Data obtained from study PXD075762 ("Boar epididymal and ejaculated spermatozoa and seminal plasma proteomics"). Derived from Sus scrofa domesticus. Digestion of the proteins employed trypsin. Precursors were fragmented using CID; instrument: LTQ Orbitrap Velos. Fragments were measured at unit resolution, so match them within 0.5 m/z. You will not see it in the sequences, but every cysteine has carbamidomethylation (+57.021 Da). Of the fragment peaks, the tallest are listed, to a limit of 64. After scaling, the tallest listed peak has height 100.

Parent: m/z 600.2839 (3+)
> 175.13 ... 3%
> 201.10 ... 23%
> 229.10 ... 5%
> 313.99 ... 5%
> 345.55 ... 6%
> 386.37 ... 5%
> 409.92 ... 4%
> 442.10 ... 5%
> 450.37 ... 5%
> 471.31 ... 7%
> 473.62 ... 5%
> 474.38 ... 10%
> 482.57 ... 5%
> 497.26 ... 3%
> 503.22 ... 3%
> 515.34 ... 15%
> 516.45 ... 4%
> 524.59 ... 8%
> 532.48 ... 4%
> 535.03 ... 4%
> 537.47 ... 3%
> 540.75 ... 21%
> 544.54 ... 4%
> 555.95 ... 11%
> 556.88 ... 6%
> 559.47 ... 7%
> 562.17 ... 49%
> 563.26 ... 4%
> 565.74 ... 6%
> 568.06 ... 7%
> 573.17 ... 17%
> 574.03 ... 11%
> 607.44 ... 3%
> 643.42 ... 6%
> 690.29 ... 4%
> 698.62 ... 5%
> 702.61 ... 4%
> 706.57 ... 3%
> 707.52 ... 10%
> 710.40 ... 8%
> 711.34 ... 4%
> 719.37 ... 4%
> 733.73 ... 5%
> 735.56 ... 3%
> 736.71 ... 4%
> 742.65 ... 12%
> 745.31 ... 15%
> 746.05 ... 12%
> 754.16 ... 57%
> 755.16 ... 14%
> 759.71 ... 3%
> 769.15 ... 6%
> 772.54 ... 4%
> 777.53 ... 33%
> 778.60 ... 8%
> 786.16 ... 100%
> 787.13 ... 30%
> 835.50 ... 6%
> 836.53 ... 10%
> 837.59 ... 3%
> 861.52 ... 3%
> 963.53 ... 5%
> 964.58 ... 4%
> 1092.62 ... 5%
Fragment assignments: 175.13 y1 +R; 450.37 y3 +M(+15.99)K; 707.52 y5 +QE; 836.53 y6 +E; 742.65 y11^2; 786.16 y12^2 +S; 562.17 y13^3 +L; 229.10 b2 +DL; 559.47 b5 +SSR; 706.57 b6 +F; 835.50 b7 +E; 963.53 b8 +Q; 1092.62 b9 +E; 201.10 a2; 837.59 y6 13C
Call: DLSSRFEQEQEM(+15.99)KR (firm)
Chemical formula: C73H119N23O28S
Calculated mass: 1797.8316 Da
Explained intensity: 37%
Bond coverage: 10 of 13
Protein: Dynein regulatory complex subunit 7 (DRC7, F1RF34)
Residues the ladder does not order: S4-R5, Q10-E11, M12-K13